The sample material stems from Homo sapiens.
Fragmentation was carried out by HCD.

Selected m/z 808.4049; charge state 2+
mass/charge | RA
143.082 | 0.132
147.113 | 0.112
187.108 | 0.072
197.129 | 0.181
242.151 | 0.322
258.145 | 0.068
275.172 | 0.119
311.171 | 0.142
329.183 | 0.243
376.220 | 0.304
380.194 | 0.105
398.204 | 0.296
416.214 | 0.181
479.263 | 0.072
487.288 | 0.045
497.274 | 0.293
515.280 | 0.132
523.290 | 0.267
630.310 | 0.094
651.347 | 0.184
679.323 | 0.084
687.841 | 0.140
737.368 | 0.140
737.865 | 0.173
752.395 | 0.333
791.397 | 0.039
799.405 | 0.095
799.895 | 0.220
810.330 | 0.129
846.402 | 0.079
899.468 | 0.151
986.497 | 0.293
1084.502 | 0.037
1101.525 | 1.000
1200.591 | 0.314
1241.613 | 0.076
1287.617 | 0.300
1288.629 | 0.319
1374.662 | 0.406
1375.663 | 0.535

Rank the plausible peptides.
AAVSSVDSFTQFTQK
Reliability: high

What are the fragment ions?
b_2 at 143.082, y_1 at 147.113, int(VS) at 187.108, b_3 at 242.151, y_2-NH3 at 258.145, y_2 at 275.172, b_4-H2O at 311.171, b_4 at 329.183, y_3 at 376.220, b_5-H2O at 398.204, b_5 at 416.214, a_6 at 487.288, b_6-H2O at 497.274, b_6 at 515.280, y_4 at 523.290, b_7 at 630.310, y_5 at 651.347, y_12-NH3++ at 679.323, y_13++ at 737.368, y_13++ iso1 at 737.865, y_6 at 752.395, prec-H2O++ at 799.405, prec-NH3++ at 799.895, b_9-H2O at 846.402, y_7 at 899.468, y_8 at 986.497, y_9-NH3 at 1084.502, y_9 at 1101.525, y_10 at 1200.591, y_11 at 1287.617, y_11 iso1 at 1288.629, y_12 at 1374.662, y_12 iso1 at 1375.663

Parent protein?
Protein Hikeshi (HIKESHI, Q53FT3), residues 130 to 144.

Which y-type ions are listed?
y1, y2, y3, y4, y5, y6, y7, y8, y9, y10, y11, y12 and y13.

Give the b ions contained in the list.
b2, b3, b4, b5, b6 and b7.

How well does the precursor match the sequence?
The computed m/z is 808.4018; the error is therefore +3.9 ppm.